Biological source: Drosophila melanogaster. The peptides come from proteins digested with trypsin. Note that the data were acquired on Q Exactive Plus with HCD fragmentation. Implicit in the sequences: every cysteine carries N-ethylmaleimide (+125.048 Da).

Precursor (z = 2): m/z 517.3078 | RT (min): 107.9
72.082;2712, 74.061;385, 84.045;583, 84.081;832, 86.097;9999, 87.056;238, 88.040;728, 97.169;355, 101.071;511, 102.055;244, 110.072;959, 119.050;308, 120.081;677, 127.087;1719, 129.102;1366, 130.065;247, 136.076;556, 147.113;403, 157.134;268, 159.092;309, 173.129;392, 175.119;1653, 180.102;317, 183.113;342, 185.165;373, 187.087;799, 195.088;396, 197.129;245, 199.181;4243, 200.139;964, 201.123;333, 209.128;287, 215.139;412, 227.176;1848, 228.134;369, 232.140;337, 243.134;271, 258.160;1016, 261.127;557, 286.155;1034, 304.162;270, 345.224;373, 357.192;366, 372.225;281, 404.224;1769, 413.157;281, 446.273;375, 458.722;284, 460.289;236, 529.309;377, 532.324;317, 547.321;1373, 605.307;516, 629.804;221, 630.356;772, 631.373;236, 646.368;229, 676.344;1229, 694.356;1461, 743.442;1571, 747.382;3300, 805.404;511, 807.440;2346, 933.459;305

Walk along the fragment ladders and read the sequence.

The precursor ion (m/z 517.3078, charge 2+) has a neutral mass of 1032.601 Da.

Reading the y ions from the C-terminus, with water plus a proton (19.018) as the start:
y1 175.119: +156.101 = R
y ion 460.289: +285.170 = residues not identified by this step
y ion 547.321: +87.032 = S
y ion 694.356: +147.035 = M(+15.99)
y ion 807.440: +113.084 = L/I
Remainder from the last y ion to MH+: 226.17 = tentatively L/I + L/I

The steps fix [226.17 Da]LM(+15.99)S[285.170 Da]R, where a mass stands for residues that they leave open. I and L are not distinguished.

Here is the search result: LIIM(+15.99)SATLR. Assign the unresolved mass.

The gap of 226.17 is LI, calculated 226.168.
The gap of 285.170 is ATL, calculated 285.169.
Whole peptide: calculated 1032.600 Da, measured 1032.601.

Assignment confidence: confident
Labelled peaks: 74.061 is immonium T, 86.097 is immonium L/I, 175.119 is y1, 197.129 is TL-18 internal, 199.181 is a2, 215.139 is TL internal, 227.176 is b2, 261.127 is IM(+15.99) internal, 372.225 is y3-17, 404.224 is y7(2+), 460.289 is y4, 529.309 is y5-18, 547.321 is y5, 630.356 is y6-64, 676.344 is y6-18, 694.356 is y6, 743.442 is y7-64, 807.440 is y7